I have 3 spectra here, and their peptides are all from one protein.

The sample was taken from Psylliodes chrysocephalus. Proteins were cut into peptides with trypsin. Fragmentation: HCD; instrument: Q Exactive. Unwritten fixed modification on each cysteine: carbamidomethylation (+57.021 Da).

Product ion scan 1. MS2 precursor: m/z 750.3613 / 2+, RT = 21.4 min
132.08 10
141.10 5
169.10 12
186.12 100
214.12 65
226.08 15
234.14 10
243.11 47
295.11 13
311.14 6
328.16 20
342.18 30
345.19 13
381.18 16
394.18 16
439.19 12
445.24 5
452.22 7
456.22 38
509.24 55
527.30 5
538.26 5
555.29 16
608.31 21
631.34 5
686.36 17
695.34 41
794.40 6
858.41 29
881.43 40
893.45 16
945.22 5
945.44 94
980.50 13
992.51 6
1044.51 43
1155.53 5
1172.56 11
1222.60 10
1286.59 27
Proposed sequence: NVNQVSYSVGAM[Oxidation]SK
Confidence: 0.99
Ions assigned: a2 (186.12), b2 (214.12), y2 (234.14), internal NQ (243.11), b3-NH3 (311.14), b3 (328.16), internal VNQ (342.18), y3 (381.18), b4-NH3 (439.19), y5-CH4SO (445.24), y4 (452.22), b4 (456.22), y5 (509.24), a5 (527.30), b5-NH3 (538.26), b5 (555.29), y6 (608.31), y7-CH4SO (631.34), y7 (695.34), y8 (858.41), y9-CH4SO (881.43), y9 (945.44), y10-CH4SO (980.50), y10 (1044.51), y11-NH3 (1155.53), y11 (1172.56), y12-CH4SO (1222.60), y12 (1286.59)

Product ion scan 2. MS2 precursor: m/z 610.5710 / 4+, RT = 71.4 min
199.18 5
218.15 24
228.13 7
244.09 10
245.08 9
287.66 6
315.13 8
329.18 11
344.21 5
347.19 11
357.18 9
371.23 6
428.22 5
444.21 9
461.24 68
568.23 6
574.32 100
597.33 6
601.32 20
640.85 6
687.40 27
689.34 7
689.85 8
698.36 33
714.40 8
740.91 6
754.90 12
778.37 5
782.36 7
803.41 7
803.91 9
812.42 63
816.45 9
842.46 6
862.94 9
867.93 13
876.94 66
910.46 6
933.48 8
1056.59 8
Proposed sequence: KLETELQTLHSDLDELLNEAK
Confidence: 0.99
Ions assigned: y2 (218.15), internal LN (228.13), internal NE (244.09), internal DE (245.08), y5++ (287.66), internal NEA (315.13), y3-H2O (329.18), y6++ (344.21), y3 (347.19), internal LNE (357.18), b3 (371.23), internal LNEA (428.22), y4-NH3 (444.21), y4 (461.24), y5 (574.32), b10++ (597.33), b5 (601.32), b11++ (640.85), y6 (687.40), b12++ (698.36), b6 (714.40), b13++ (754.90), b14-H2O++ (803.41), b14-NH3++ (803.91), b14++ (812.42), y7 (816.45), b7 (842.46), b15-H2O++ (867.93), b15++ (876.94), b16++ (933.48), b9 (1056.59)

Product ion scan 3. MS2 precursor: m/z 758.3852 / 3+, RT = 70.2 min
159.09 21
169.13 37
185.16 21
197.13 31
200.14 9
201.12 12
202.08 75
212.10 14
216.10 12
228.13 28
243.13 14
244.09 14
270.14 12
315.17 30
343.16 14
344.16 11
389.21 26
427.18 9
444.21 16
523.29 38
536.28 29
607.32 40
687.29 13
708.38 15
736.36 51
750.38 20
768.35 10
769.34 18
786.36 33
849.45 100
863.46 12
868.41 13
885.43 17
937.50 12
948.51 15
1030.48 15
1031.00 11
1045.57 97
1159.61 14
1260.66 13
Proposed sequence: SNLEDQVVQTNPVLEAFGNAK
Confidence: 0.99
Ions assigned: internal PV-CO (169.13), internal PV (197.13), y2-H2O (200.14), y2-NH3 (201.12), b2 (202.08), internal NP (212.10), internal TN (216.10), internal NL (228.13), internal LE (243.13), internal DQ (244.09), b3 (315.17), internal DQV (343.16), internal QTN (344.16), y4 (389.21), b4-NH3 (427.18), b4 (444.21), y10++ (523.29), y5 (536.28), y6 (607.32), b6 (687.29), y7 (736.36), b7-H2O (768.35), b7-NH3 (769.34), b7 (786.36), y8 (849.45), b8-NH3 (868.41), b8 (885.43), y9 (948.51), y10 (1045.57), y11 (1159.61), y12 (1260.66)

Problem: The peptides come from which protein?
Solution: Myosin heavy chain, muscle (PSYICH_LOCUS1747, A0A9P0CBR1).